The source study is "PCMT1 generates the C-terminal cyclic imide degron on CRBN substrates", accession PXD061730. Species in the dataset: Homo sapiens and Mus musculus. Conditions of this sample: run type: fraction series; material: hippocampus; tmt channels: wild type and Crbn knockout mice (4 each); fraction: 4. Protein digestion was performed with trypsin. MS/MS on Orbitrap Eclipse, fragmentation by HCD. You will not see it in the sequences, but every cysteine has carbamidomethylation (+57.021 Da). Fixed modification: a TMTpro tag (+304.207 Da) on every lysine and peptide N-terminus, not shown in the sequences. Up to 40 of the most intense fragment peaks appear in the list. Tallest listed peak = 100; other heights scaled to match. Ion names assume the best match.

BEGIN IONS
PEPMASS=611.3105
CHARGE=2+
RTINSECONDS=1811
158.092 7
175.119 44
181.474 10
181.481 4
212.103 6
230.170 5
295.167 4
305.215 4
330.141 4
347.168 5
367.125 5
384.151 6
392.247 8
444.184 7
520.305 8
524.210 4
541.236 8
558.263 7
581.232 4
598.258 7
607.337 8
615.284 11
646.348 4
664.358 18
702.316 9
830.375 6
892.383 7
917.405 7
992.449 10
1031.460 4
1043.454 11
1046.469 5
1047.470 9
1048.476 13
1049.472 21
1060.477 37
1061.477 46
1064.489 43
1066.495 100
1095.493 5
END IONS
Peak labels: 175.12 -> y1; 664.36 -> b4; 615.28 -> y6; 702.32 -> y7; 541.24 -> y5-NH3; 392.25 -> b1; 607.34 -> b3; 520.31 -> b2; 444.18 -> y4-NH3; 598.26 -> y6-NH3; 558.26 -> y5; 158.09 -> y1-NH3; 830.38 -> y8; 384.15 -> int. PNGD; 347.17 -> y3; 646.35 -> b4-H2O; 305.22 -> cleaved tag; 330.14 -> y3-NH3
Match: SQSGPNGDR [0.99]
Error: -0.5 ppm; Intensity explained: 32%; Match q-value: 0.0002; Protein match: Secretogranin-2 (Scg2, Q03517); Taxon: Mus musculus; Precursor neutral mass: 1220.606 Da; Order not fixed by the main ion series: P5-N6, G7-D8